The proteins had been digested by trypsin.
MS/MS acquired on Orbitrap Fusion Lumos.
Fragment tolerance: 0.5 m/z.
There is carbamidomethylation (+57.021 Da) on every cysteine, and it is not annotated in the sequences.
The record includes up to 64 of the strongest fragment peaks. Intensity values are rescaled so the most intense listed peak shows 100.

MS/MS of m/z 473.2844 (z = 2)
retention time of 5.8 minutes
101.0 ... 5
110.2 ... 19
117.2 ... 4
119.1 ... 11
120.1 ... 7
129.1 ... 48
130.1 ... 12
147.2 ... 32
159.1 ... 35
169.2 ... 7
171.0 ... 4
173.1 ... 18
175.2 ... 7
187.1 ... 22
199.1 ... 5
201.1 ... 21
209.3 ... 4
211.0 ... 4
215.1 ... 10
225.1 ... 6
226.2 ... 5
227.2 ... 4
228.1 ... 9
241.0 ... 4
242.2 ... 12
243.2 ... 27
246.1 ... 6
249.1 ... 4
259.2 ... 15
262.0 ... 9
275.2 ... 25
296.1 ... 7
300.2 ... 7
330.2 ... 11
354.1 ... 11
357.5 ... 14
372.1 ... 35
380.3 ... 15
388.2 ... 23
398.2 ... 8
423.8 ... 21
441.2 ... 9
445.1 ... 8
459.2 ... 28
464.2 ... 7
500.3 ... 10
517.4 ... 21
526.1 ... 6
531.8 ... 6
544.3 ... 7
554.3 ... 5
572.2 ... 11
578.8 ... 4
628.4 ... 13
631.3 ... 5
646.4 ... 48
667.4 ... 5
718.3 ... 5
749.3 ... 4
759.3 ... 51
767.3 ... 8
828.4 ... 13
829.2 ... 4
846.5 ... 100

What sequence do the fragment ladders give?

The 2+ precursor ion, m/z 473.2844, has neutral mass 944.554 Da.

y series, read from the C-terminus, starting from water plus a proton (19.018):
y1 147.2: +128.2 = K/Q
y2 275.2: +128.0 = K/Q
y3 388.2: +113.0 = L/I
y4 517.4: +129.2 = E
y5 646.4: +129.0 = E
y6 759.3: +112.9 = L/I
y7 846.5: +87.2 = S
The gap from the last y ion to the whole peptide (MH+) is 99.1, which corresponds to V

Beginning at a proton (1.007), read the b ions from the N-terminus:
b 187.1: +186.1 = possibly W, or A + D, or E + G, or S + V (order not shown)
b 300.2: +113.1 = L/I

The match is VSLEELKK (calculated mass 944.554 Da). Telling L from I or K from Q takes more than these masses.

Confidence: confident
Fragment annotation: y1 at 147.2; y2 at 275.2; y3 at 388.2; y4 at 517.4; y4²⁺ at 259.2; y5 at 646.4; y6 at 759.3; y6²⁺ at 380.3; y7 at 846.5; y7²⁺ at 423.8; b2 at 187.1; b3 at 300.2; y1-H2O at 129.1; y4-NH3 at 500.3; y5-H2O at 628.4; b2-H2O at 169.2; a2 at 159.1